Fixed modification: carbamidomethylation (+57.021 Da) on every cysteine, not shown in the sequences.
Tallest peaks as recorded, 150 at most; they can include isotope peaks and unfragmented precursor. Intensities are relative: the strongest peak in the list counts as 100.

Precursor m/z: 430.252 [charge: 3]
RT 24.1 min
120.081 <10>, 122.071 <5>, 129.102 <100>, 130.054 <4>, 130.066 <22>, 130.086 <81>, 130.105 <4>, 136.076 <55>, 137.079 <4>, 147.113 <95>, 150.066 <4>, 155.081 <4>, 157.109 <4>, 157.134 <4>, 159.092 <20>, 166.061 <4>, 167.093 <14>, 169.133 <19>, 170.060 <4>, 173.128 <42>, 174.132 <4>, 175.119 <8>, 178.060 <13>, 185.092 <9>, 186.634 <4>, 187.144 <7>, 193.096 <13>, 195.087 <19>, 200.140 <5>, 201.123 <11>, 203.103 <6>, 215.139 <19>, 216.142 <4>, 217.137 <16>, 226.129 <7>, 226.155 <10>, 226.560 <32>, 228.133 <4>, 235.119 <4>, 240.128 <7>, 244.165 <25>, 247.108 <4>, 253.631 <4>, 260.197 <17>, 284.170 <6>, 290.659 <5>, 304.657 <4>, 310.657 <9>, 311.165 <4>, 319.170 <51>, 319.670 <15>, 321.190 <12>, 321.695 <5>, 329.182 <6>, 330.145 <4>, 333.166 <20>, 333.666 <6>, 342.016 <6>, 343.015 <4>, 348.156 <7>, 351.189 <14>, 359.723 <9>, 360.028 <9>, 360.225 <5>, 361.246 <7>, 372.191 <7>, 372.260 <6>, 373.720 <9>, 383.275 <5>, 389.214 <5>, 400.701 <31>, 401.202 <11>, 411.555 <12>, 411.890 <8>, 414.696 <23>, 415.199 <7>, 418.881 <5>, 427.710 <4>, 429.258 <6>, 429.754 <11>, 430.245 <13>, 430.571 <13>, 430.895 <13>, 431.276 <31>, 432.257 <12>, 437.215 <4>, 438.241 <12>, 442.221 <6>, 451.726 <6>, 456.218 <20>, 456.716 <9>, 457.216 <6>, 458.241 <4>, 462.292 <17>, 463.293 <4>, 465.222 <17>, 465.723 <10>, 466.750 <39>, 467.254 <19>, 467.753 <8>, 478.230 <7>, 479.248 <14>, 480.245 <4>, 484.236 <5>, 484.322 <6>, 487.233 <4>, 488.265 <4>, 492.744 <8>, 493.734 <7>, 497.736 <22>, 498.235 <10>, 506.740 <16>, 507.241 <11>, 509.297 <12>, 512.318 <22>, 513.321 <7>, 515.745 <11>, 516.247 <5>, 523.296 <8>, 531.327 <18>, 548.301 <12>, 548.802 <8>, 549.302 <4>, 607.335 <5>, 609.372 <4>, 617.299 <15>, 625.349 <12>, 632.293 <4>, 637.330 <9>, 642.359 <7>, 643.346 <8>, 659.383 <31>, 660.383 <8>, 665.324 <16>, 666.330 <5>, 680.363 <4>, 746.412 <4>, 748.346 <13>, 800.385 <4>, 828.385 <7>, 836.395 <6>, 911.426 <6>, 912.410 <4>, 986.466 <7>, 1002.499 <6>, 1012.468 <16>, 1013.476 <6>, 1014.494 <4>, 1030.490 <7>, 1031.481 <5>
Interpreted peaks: 147.113 y_1 +K, 244.165 y_2 +P, 389.214 y_7(2+), 383.275 b_3 +RII, 512.318 b_4 +E, 609.372 b_5 +P, 373.720 b_6(2+) +H, 438.241 b_7(2+) +E, 466.750 b_8(2+) +G, 523.296 b_9(2+) +L, 129.102 y_1-H2O, 130.086 y_1-NH3, 226.155 y_2-H2O, 458.241 b_8-NH3(2+), 484.322 a_4, 437.215 int HEGL, 467.254 b_8(2+) iso1, 467.753 b_8(2+) iso2, 513.321 b_4 iso1
ID: RIIEPHEGLPK (99%)
Mods: none | Calculated monoisotopic mass: 1287.7299 Da | Backbone bonds with an ion: 8 of 10 | Taxon: Fervidobacterium pennivorans | Observed mass: 1287.734 Da
Probably co-isolated: GHRQWYTTIK (3+, m/z 430.56): 195.087 b_2, 260.197 y_2, 351.189 b_3, 361.246 y_3, 462.292 y_4, 479.248 b_4, 665.324 b_5, 828.385 b_6, 1030.490 b_8

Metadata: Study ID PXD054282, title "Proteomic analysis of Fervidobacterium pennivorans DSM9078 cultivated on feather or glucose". organism=Fervidobacterium pennivorans DSM 9078. The proteins were cleaved with trypsin. Instrument: Orbitrap Exploris 480.